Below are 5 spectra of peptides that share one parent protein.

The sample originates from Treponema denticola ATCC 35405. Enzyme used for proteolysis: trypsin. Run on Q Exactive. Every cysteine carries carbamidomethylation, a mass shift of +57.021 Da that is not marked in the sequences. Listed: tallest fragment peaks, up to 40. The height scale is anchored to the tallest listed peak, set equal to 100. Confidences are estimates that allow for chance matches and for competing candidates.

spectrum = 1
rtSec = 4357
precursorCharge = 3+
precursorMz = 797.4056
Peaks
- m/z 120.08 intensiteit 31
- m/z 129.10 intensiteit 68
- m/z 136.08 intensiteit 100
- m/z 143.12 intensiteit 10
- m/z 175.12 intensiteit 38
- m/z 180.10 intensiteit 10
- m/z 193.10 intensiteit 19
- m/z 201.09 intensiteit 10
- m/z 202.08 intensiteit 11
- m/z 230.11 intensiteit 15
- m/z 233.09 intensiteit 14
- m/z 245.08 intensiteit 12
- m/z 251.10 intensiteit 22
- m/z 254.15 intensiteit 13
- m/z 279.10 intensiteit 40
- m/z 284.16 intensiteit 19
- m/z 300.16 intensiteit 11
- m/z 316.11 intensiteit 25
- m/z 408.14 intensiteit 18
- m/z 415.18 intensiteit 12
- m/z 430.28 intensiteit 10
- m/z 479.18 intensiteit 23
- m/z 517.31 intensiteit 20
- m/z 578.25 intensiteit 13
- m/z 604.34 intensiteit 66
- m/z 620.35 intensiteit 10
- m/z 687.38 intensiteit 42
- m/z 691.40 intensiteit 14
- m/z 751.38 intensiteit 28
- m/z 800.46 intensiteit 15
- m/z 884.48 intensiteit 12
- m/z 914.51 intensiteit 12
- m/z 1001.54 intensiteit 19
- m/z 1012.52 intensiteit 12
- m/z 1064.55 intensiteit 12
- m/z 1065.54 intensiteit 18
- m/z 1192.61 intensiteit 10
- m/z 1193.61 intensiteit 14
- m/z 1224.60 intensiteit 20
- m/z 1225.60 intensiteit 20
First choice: YDEAVIKYETLSNLM[+15.9949]SSAALR [0.99]
Labelled peaks: Imm-Y (136.08); y6 (604.34); y7-CH4SO (687.38); b2 (279.10); y1 (175.12); y7 (751.38); internal DEA (316.11); b4 (479.18); a2 (251.10); y5 (517.31); y10-CH4SO (1001.54); y10 (1065.54); b3 (408.14); internal SAA (230.11); y8-CH4SO (800.46); b5 (578.25); internal DEAV (415.18); y9-CH4SO (914.51); internal DE (245.08); internal EAV (300.16); internal SN (202.08); y4 (430.28); internal EA (201.09)

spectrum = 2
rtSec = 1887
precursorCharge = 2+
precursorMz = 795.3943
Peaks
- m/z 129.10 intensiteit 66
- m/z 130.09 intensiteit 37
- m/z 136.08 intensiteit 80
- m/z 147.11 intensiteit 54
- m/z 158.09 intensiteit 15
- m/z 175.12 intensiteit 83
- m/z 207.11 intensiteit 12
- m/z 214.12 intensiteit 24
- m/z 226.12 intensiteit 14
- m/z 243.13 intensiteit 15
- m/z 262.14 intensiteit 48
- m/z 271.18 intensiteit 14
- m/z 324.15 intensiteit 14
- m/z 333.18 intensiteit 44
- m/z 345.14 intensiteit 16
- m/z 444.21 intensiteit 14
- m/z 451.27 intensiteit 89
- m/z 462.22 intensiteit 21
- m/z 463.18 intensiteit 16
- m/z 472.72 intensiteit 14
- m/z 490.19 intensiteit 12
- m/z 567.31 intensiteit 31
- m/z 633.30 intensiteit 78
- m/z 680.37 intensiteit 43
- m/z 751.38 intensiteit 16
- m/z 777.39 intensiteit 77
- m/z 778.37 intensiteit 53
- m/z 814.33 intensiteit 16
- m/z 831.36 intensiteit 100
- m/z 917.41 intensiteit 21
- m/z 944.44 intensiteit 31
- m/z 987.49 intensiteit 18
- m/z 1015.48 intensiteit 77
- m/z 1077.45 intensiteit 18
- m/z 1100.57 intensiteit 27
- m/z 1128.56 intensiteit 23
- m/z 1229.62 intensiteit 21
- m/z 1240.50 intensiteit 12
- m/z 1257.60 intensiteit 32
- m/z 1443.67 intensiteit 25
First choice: RQQESSDLALEADK [0.99]
Labelled peaks: b7 (831.36); b9 (1015.48); y1-H2O (129.10); y1 (147.11); y2 (262.14); y3 (333.18); y1-NH3 (130.09); b11 (1257.60); b8 (944.44); a10 (1100.57); b13 (1443.67); b10 (1128.56); y4 (462.22); a9 (987.49); internal QES (345.14); b7-NH3 (814.33); y4-H2O (444.21); b8++ (472.72)

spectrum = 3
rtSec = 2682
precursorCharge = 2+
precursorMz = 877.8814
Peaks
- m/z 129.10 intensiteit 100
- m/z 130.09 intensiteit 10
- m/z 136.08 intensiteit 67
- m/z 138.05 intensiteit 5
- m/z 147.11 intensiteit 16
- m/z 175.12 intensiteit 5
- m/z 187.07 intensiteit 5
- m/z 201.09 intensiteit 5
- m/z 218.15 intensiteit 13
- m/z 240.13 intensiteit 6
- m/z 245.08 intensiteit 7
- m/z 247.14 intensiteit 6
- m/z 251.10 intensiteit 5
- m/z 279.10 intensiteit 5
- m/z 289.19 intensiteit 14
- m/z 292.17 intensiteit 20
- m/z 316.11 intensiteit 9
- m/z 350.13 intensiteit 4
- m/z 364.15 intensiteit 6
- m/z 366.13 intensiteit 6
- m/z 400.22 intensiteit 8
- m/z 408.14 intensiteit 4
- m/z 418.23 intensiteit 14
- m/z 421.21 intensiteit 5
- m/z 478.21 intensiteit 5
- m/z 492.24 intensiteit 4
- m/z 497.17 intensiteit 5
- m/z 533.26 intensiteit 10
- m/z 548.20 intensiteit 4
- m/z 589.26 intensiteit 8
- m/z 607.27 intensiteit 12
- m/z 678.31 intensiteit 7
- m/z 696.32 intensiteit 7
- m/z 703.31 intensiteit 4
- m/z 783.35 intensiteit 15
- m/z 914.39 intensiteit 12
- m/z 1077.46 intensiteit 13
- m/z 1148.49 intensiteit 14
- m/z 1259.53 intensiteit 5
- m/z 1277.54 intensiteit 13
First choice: ADYKEAYMSYDEAAK [0.99]
Labelled peaks: y1-H2O (129.10); Imm-Y (136.08); internal YK (292.17); y1 (147.11); y7 (783.35); y4 (418.23); y10 (1148.49); y3 (289.19); y11 (1277.54); y9 (1077.46); y2 (218.15); b5 (607.27); y8 (914.39); y1-NH3 (130.09); y5 (533.26); internal DEA (316.11); b5-H2O (589.26); y4-H2O (400.22); y6 (696.32); b6 (678.31); internal DE (245.08); internal EAY (364.15); internal SYD (366.13); internal YKE (421.21); internal SY (251.10); y11-H2O (1259.53); internal DY (279.10); internal MSYD (497.17); b2 (187.07); internal EA (201.09); b3 (350.13); y12++ (703.31); internal YDE (408.14); internal YKEA (492.24)

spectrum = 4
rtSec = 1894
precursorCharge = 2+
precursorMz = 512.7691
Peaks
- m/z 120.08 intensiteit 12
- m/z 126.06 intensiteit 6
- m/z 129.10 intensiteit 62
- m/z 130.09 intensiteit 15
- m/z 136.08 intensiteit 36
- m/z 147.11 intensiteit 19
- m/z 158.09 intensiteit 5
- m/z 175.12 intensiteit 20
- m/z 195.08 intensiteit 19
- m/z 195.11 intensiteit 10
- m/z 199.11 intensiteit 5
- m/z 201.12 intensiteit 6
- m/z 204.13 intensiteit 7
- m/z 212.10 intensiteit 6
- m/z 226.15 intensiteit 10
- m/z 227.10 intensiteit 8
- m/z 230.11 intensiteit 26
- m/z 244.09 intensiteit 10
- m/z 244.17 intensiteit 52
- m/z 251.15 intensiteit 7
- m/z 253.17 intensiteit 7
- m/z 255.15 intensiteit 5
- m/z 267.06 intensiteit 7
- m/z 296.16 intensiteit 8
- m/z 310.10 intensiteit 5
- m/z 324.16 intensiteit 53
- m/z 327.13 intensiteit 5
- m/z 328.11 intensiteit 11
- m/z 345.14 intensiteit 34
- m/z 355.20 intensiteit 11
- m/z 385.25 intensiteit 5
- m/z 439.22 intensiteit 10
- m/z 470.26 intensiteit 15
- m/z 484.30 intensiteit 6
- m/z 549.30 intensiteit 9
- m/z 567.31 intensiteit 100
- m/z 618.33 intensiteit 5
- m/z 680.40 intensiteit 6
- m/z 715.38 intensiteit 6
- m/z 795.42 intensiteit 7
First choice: TQDIPPEPK [0.99]
Labelled peaks: y5 (567.31); y1-H2O (129.10); internal PPE (324.16); y2 (244.17); b3 (345.14); b2 (230.11); y1 (147.11); y4 (470.26); y1-NH3 (130.09); y3-H2O (355.20); b3-NH3 (328.11); internal QD (244.09); y2-H2O (226.15); internal PP (195.11); y5-H2O (549.30); internal PE (227.10); y7 (795.42); b2-H2O (212.10); y6 (680.40); b3-H2O (327.13); internal PE-CO (199.11)

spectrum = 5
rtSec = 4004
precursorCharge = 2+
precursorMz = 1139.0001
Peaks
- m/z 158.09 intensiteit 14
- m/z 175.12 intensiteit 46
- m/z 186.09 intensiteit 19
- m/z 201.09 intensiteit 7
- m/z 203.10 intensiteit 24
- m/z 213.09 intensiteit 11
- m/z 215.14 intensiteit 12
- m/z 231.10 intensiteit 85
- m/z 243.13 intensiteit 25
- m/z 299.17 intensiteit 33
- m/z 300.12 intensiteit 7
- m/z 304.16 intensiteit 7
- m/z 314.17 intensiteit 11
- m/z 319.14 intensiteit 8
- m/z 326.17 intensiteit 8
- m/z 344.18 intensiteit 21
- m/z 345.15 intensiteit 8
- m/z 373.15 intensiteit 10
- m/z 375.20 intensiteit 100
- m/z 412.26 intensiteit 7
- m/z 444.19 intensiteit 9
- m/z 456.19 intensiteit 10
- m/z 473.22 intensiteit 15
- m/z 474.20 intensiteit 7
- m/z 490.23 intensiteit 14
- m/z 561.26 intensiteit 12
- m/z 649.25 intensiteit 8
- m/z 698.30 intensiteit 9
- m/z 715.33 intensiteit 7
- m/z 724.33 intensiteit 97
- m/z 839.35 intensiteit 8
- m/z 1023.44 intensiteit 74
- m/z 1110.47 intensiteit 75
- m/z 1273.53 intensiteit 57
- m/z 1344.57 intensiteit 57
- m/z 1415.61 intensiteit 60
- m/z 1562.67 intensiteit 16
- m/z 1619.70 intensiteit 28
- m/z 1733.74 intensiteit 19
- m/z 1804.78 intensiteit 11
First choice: TEIEANGFAAYSPSDYADAER [0.99]
Labelled peaks: y3 (375.20); y6 (724.33); b2 (231.10); y10 (1110.47); y9 (1023.44); y13 (1415.61); y12 (1344.57); y11 (1273.53); y1 (175.12); y15 (1619.70); internal EI (243.13); a2 (203.10); b3 (344.18); y16 (1733.74); internal AN (186.09); y14 (1562.67); b4 (473.22); y4 (490.23); y1-NH3 (158.09); y5 (561.26); internal EI-CO (215.14); b2-H2O (213.09); y17 (1804.78); internal IEA (314.17); b7-NH3 (698.30); b3-H2O (326.17); internal NGF (319.14); internal PSDYAD (649.25); y7 (839.35); internal EA (201.09); y2 (304.16); internal PSD (300.12); b7 (715.33)

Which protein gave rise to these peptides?
Treponemal membrane protein, putative (TDE_2432, Q73JI6).

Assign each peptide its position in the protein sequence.
TQDIPPEPK (28-36), YDEAVIKYETLSNLMSSAALR (125-145), TEIEANGFAAYSPSDYADAER (146-166), ADYKEAYMSYDEAAK (249-263), RQQESSDLALEADK (289-302).

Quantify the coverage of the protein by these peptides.
Coverage by residue: 80 of 356 (22%).